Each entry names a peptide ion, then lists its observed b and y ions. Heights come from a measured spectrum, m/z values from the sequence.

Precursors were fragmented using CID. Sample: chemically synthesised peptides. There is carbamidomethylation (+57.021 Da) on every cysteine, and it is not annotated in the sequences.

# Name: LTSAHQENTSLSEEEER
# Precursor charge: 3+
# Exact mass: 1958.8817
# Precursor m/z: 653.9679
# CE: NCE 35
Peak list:
215.139; 1 b2
217.106; 1 y3²⁺
302.171; 1 b3
304.162; 6 y2
346.148; 1 y5²⁺
373.208; 1 b4
384.188; 1 b7²⁺
389.664; 7 y6²⁺
433.204; 12 y3
441.209; 3 b8²⁺
446.206; 8 y7²⁺
489.722; 7 y8²⁺
491.733; 9 b9²⁺
510.267; 2 b5
535.249; 20 b10²⁺
540.246; 5 y9²⁺
562.247; 24 y4
591.791; 29 b11²⁺
597.268; 2 y10²⁺
635.307; 28 b12²⁺
638.326; 2 b6
661.789; 1 y11²⁺
691.289; 42 y5
699.828; 7 b13²⁺
725.818; 1 y12²⁺
764.350; 9 b14²⁺
767.368; 4 b7
778.321; 100 y6
794.348; 1 y13²⁺
828.871; 8 b15²⁺
829.866; 2 y14²⁺
873.382; 22 y15²⁺
881.411; 5 b8
891.405; 28 y7
893.392; 3 b16²⁺
923.906; 1 y16²⁺
978.437; 12 y8
982.459; 5 b9
1069.491; 8 b10
1079.485; 3 y9
1182.575; 4 b11
1193.528; 1 y10
1269.607; 1 b12

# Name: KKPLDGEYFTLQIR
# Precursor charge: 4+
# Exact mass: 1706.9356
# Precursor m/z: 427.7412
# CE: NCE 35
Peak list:
129.102; 1 b2²⁺
144.605; 1 y2²⁺
156.450; 1 b4³⁺
175.119; 3 y1
177.629; 1 b3²⁺
208.634; 4 y3²⁺
234.171; 1 b4²⁺
256.813; 1 b7³⁺
257.197; 1 b2
265.176; 9 y4²⁺
288.203; 18 y2
291.684; 3 b5²⁺
315.700; 12 y5²⁺
320.195; 1 b6²⁺
354.250; 1 b3
360.190; 6 b9³⁺
384.716; 17 b7²⁺
393.873; 32 b10³⁺
416.262; 100 y3
466.248; 35 b8²⁺
470.766; 1 y7²⁺
474.254; 9 b12³⁺
511.949; 1 b13³⁺
527.287; 1 y13³⁺
529.346; 25 y4
539.782; 30 b9²⁺
563.798; 1 y9²⁺
582.361; 53 b5
590.306; 72 b10²⁺
621.312; 1 y10²⁺
630.393; 13 y5
639.382; 1 b6
646.848; 13 b11²⁺
710.877; 3 b12²⁺
726.380; 1 y12²⁺
768.425; 1 b7
777.462; 1 y6
790.428; 1 y13²⁺
931.488; 1 b8
1078.557; 1 b9

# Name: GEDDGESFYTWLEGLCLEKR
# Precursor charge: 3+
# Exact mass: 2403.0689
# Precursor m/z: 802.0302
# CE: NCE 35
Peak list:
273.174; 1 y4²⁺
302.098; 4 b3
303.214; 1 y2
353.189; 1 y5²⁺
417.125; 5 b4
432.257; 1 y3
438.242; 1 y7²⁺
474.147; 3 b5
545.341; 2 y4
559.305; 2 y9²⁺
603.189; 7 b6
652.345; 4 y10²⁺
690.221; 4 b7
702.869; 7 y11²⁺
705.371; 3 y5
784.401; 41 y12²⁺
818.455; 1 y6
837.290; 3 b8
857.935; 29 y13²⁺
875.477; 1 y7
901.451; 100 y14²⁺
965.972; 18 y15²⁺
1004.519; 1 y8
1051.996; 31 y17²⁺
1101.401; 6 b10
1109.510; 86 y18²⁺
1115.486; 5 b19²⁺
1117.603; 2 y9
1287.480; 1 b11
1303.683; 1 y10
1400.564; 1 b12
1404.730; 1 y11
1529.607; 1 b13

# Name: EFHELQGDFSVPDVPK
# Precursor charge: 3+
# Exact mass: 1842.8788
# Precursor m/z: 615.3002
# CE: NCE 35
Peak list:
244.166; 6 y2
272.114; 1 b4²⁺
277.118; 1 b2
278.160; 5 y5²⁺
327.695; 2 y6²⁺
343.234; 3 y3
371.211; 2 y7²⁺
392.685; 3 b6²⁺
414.177; 1 b3
421.196; 1 b7²⁺
444.745; 5 y8²⁺
458.261; 1 y4
478.709; 4 b8²⁺
502.258; 2 y9²⁺
543.220; 9 b4
552.243; 21 b9²⁺
555.314; 100 y5
594.798; 6 y11²⁺
645.293; 76 b11²⁺
651.340; 2 y12²⁺
654.382; 21 y6
656.304; 2 b5
693.820; 2 b12²⁺
741.414; 23 y7
784.362; 5 b6
784.391; 5 y14²⁺
800.868; 16 b14²⁺
841.384; 2 b7
849.394; 2 b15²⁺
857.925; 1 y15²⁺
888.483; 7 y8
956.411; 6 b8
1003.509; 2 y9
1060.531; 2 y10
1103.479; 1 b9
1190.511; 2 b10
1289.580; 2 b11

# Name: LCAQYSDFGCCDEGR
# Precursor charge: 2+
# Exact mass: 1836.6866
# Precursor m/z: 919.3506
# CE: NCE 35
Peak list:
274.122; 2 b2
345.159; 5 b3
361.183; 10 y3
427.150; 1 y7²⁺
473.218; 6 b4
476.210; 10 y4
558.198; 1 y9²⁺
601.714; 2 y10²⁺
636.241; 32 y5
636.281; 32 b5
683.245; 2 y11²⁺
723.313; 6 b6
782.793; 16 y13²⁺
796.271; 14 y6
838.340; 21 b7
853.293; 81 y7
862.809; 8 y14²⁺
985.408; 20 b8
1000.361; 48 y8
1042.430; 5 b9
1115.388; 37 y9
1202.420; 100 y10
1202.460; 100 b10
1362.491; 3 b11
1365.483; 60 y11
1477.518; 12 b12
1493.542; 14 y12
1564.579; 23 y13
1606.561; 10 b13
1663.582; 3 b14